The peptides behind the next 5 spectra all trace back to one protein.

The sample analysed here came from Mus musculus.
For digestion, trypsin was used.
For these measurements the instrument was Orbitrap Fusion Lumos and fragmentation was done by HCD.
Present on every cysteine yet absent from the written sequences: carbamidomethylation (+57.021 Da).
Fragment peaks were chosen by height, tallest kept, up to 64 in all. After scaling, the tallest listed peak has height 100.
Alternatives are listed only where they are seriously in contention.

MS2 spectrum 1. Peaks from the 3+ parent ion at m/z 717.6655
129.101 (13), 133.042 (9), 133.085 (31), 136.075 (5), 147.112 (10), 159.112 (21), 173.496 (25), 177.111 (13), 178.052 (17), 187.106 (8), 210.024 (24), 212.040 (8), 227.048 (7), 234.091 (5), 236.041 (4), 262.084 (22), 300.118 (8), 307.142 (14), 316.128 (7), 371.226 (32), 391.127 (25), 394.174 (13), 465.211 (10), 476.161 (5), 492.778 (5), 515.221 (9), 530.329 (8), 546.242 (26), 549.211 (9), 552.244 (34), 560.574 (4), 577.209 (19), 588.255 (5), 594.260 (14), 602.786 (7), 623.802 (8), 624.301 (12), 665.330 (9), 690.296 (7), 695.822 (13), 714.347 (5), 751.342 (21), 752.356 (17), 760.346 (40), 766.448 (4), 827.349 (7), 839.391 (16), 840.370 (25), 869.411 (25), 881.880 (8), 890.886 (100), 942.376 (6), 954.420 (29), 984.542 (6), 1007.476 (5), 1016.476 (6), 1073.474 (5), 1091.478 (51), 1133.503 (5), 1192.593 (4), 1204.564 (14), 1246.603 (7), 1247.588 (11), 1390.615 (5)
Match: LEKTCEWIHDSSLSASCK
Estimated confidence: 99%
Runners-up: none
Peak labels:
  129.101 y1-H2O
  133.042 imm(C(cam))
  147.112 y1
  177.111 b3-H2O++
  234.091 int TC-CO
  262.084 int TC
  307.142 y2
  316.128 int EW
  371.226 b3
  391.127 int TCE
  394.174 y3
  465.211 y4
  476.161 int CEW
  546.242 y10++
  552.244 y5
  577.209 int TCEW
  594.260 y11-NH3++
  602.786 y11++
  665.330 y6
  695.822 y12++
  751.342 y13-H2O++
  752.356 y7
  760.346 y13++
  839.391 y8
  840.370 y14++
  881.880 y15-H2O++
  890.886 y15++
  954.420 y9
  1073.474 y10-H2O
  1091.478 y10
  1204.564 y11

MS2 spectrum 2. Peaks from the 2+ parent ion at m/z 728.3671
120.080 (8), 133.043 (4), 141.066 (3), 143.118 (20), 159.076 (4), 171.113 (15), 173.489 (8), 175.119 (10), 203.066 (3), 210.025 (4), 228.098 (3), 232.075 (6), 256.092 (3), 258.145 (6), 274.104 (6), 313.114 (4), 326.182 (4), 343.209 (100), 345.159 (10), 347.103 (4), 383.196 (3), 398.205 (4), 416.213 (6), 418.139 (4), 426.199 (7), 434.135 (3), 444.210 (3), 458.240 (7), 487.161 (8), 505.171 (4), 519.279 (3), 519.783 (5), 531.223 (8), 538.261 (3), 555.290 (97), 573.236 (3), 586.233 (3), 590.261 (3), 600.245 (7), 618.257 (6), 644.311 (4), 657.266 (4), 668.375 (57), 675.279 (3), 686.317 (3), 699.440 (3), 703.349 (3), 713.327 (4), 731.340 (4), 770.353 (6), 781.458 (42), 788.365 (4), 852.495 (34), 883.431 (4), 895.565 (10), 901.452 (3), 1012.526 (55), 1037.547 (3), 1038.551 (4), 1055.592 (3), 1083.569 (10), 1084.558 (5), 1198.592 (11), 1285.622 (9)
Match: GLSN[+0.9840]ACALLPDPAR
Estimated confidence: 98%
Runners-up: none
Peak labels:
  133.043 imm(C(cam))
  143.118 a2
  171.113 b2
  175.119 y1
  203.066 int SN[+0.9840]
  232.075 int AC
  256.092 int SN[+0.9840]A-H2O
  258.145 b3
  274.104 int SN[+0.9840]A
  326.182 y3-NH3
  343.209 y3
  345.159 int CAL
  347.103 int N[+0.9840]AC
  416.213 a5
  418.139 int N[+0.9840]ACA
  426.199 b5-H2O
  434.135 int SN[+0.9840]AC
  444.210 b5
  458.240 y4
  538.261 y5-NH3
  555.290 y5
  586.233 b6-H2O
  657.266 b7-H2O
  668.375 y6
  675.279 b7
  770.353 b8-H2O
  781.458 y7
  788.365 b8
  852.495 y8
  883.431 b9-H2O
  901.452 b9
  1012.526 y9
  1083.569 y10
  1198.592 y11
  1285.622 y12

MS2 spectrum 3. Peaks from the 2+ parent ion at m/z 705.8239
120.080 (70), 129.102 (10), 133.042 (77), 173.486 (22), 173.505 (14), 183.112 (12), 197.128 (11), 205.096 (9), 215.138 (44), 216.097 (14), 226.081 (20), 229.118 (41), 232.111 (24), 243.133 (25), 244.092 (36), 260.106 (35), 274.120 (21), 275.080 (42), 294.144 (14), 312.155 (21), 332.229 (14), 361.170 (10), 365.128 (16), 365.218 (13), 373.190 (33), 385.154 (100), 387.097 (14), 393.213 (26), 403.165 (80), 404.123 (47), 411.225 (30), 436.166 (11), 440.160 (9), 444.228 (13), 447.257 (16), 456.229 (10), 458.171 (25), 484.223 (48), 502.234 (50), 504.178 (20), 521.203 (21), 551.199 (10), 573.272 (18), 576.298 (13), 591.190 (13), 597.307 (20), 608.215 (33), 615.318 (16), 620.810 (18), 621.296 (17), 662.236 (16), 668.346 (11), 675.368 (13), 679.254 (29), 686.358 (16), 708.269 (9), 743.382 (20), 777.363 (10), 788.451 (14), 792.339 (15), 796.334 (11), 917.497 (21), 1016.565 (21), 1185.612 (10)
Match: EICVLAGFCNEV
Estimated confidence: 99%
Runners-up: none
Peak labels:
  120.080 imm(F)
  133.042 imm(C(cam))
  215.138 a2
  229.118 y2-H2O
  243.133 b2
  361.170 y3
  365.128 int GFC
  373.190 int ICV
  385.154 b3-H2O
  403.165 b3
  404.123 int CNE
  436.166 int AGFC
  444.228 int CVLA
  484.223 b4-H2O
  502.234 b4
  504.178 y4-NH3
  521.203 y4
  597.307 b5-H2O
  615.318 b5
  668.346 b6-H2O
  686.358 b6
  708.269 y6-NH3
  743.382 b7
  796.334 y7

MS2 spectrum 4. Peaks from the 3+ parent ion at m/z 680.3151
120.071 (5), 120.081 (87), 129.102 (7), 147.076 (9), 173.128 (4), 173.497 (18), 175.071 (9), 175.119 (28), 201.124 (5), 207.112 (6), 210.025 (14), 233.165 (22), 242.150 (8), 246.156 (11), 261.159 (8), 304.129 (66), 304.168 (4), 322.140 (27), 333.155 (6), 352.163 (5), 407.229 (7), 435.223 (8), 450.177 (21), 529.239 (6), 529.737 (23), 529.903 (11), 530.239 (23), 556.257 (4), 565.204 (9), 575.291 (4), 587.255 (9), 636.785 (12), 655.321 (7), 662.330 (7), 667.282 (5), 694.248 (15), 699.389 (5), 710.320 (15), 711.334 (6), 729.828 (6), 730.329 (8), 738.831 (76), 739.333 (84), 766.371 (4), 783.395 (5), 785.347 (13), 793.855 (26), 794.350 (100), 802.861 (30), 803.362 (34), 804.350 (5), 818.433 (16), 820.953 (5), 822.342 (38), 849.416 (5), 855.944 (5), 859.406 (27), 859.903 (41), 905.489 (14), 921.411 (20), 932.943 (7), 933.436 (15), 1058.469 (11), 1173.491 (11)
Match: SSFIQGFVDHVKEDCDR
Estimated confidence: 99%
Runners-up: none
Peak labels:
  120.081 imm(F)
  147.076 a2
  175.071 b2
  175.119 y1
  233.165 int FI-CO
  242.150 int IQ
  261.159 int FI
  304.129 b3-H2O
  304.168 int GFV
  322.140 b3
  333.155 int QGF
  352.163 int VDH
  407.229 a4
  435.223 b4
  450.177 y3
  529.737 y8++
  530.239 y8++ isotope
  565.204 y4
  587.255 y9++
  636.785 y10++
  694.248 y5
  710.320 y11++
  729.828 y12-H2O++
  730.329 y12-H2O++ isotope
  738.831 y12++
  739.333 y12++ isotope
  793.855 y13-H2O++
  794.350 y13-NH3++
  802.861 y13++
  803.362 y13++ isotope
  822.342 y6
  849.416 b8-NH3
  859.406 y14++
  859.903 y14++ isotope
  921.411 y7
  932.943 y15++
  1058.469 y8
  1173.491 y9

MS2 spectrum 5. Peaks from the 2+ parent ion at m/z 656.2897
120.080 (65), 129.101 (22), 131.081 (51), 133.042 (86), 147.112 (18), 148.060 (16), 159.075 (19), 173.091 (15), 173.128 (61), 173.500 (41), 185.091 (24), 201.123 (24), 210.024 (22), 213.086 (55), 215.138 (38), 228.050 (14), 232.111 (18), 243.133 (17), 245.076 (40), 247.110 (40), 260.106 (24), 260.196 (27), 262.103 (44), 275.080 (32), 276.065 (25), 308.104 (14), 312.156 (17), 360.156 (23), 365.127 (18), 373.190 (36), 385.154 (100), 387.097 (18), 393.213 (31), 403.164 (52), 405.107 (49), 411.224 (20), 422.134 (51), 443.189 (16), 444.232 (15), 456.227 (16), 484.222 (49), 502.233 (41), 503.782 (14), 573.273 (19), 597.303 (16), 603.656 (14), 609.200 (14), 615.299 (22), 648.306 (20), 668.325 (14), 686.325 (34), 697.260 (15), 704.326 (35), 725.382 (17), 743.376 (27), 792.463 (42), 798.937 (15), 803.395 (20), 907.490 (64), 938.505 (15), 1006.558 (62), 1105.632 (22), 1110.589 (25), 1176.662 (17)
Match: EICVLAGFCNE
Estimated confidence: 99%
Runners-up: none
Peak labels:
  120.080 imm(F)
  133.042 imm(C(cam))
  148.060 y1
  215.138 a2
  243.133 b2
  245.076 y2-NH3
  262.103 y2
  365.127 int GFC
  373.190 int ICV
  385.154 b3-H2O
  403.164 b3
  405.107 y3-NH3
  422.134 y3
  484.222 b4-H2O
  502.233 b4
  597.303 b5-H2O
  609.200 y5-NH3
  697.260 y6
  743.376 b7

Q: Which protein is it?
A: Prosaposin (Psap, Q61207).

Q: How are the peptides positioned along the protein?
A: LEKTCEWIHDSSLSASCK (90-107), SSFIQGFVDHVKEDCDR (215-231), EICVLAGFCNE (265-275), EICVLAGFCNEV (265-276), GLSNACALLPDPAR (343-356).

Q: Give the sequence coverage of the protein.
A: 61 of 557 residues, which is 11%.